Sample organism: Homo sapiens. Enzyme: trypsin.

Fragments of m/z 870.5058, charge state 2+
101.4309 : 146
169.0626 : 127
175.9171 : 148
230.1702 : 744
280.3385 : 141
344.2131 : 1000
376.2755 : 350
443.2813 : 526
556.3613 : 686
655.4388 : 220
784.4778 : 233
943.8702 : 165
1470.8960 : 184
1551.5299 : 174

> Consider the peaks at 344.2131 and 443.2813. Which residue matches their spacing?
The observed gap, 99.0682, agrees with the residue mass of valine (V), 99.0684.

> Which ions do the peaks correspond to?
{"intact tag": 230.1702, "b1": 344.2131, "y1": 376.2755, "b2": 443.2813, "b3": 556.3613, "b4": 655.4388, "b5": 784.4778}

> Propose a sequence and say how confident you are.
[TMT6plex]-NVLVESEHQVK[TMT6plex]
Chance of being right: 0.99

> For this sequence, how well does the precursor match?
Compared with the calculated m/z (870.5064), the error amounts to -0.7 ppm.

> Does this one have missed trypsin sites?
The peptide contains none.

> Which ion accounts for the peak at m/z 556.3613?
The m/z 556.3613 peak is b3, meaning the first 3 residues (NVL), charge 1+.

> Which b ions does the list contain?
b1, b2, b3, b4 and b5.